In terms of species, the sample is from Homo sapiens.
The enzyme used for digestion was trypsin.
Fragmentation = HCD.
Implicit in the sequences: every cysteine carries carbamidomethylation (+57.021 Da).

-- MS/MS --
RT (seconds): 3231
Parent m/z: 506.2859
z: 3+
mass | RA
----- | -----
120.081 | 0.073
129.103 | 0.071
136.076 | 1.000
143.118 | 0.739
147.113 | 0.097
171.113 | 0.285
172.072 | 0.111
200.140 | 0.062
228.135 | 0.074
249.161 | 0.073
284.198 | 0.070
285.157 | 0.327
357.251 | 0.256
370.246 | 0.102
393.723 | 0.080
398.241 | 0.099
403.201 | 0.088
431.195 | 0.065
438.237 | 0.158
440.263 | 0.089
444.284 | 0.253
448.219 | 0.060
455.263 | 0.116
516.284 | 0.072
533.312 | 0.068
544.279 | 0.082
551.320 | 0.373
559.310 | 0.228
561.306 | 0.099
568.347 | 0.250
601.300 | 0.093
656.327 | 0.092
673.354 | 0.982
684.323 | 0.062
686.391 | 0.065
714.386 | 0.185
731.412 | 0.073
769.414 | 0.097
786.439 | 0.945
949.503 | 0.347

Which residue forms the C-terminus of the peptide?
That is lysine (K).

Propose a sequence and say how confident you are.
{"GLIGNLYLNDSPLK": "99%"}

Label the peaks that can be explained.
147.113 is y1+ | 357.251 is y3+ | 444.284 is y4+ | 559.310 is y5+ | 673.354 is y6+ | 786.439 is y7+ | 393.723 is y7++ | 949.503 is y8+ | 171.113 is b2+ | 284.198 is b3+ | 455.263 is b5+ | 568.347 is b6+ | 731.412 is b7+ | 129.103 is y1-H2O+ | 656.327 is y6-NH3+ | 769.414 is y7-NH3+ | 438.237 is b5-NH3+ | 551.320 is b6-NH3+ | 714.386 is b7-NH3+ | 143.118 is a2+ | 172.072 is internal GN | 200.140 is internal NL-CO | 228.135 is internal NL | 285.157 is internal IGN | 398.241 is internal LIGN | 448.219 is internal GNLY | 136.076 is Imm-Y

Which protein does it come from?
Beta-galactosidase-1-like protein 2 (GLB1L2, Q8IW92), residues 503 to 516.

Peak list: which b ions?
b2, b3, b5, b6 and b7.